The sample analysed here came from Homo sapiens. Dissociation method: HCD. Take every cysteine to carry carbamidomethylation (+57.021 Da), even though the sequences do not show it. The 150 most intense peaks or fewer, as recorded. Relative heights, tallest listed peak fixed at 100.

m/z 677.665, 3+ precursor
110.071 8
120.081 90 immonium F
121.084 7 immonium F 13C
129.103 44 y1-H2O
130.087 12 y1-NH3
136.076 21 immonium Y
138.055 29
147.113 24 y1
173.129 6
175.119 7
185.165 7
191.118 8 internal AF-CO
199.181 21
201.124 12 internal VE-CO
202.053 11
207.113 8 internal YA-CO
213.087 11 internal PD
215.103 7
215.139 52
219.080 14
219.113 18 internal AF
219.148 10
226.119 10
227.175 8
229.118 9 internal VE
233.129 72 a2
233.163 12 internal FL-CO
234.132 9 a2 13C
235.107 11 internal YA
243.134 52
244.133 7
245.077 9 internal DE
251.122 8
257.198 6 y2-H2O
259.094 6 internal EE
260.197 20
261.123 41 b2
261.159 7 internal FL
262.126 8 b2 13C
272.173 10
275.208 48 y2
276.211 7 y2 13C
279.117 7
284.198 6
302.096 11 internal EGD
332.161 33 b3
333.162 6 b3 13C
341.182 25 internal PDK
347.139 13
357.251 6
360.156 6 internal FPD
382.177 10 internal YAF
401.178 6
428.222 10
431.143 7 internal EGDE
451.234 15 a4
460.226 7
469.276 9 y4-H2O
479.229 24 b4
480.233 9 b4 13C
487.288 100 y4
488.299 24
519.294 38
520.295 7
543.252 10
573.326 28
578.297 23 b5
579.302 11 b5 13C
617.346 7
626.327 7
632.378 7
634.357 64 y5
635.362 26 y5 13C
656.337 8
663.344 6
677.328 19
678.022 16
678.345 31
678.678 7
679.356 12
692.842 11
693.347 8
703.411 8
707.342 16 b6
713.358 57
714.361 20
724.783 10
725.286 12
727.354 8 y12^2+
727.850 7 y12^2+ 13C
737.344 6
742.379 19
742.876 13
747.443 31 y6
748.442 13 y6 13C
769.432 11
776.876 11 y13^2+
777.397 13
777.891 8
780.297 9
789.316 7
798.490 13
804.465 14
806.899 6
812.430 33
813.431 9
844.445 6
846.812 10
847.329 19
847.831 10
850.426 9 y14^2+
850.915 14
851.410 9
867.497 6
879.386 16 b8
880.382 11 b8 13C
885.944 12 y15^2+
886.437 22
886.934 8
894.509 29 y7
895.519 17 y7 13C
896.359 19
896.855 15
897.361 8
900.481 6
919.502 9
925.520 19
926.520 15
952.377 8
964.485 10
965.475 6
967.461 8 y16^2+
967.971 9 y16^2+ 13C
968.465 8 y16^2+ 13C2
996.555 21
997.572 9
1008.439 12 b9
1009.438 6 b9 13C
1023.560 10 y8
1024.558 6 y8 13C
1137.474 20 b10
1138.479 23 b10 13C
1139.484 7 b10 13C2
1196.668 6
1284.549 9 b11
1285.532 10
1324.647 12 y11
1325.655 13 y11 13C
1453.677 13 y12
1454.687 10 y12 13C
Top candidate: PYAFVEGDEEFLFPDKK
Confidence: confident
Close rivals: none
Mods: none; Share of listed intensity explained: 52%; Bonds covered: 14 of 16; From protein: Mediator of RNA polymerase II transcription subunit 13 (MED13, Q9UHV7); Protein positions: 697-713; Order not fixed by the main ion series: G7-D8, P14-D15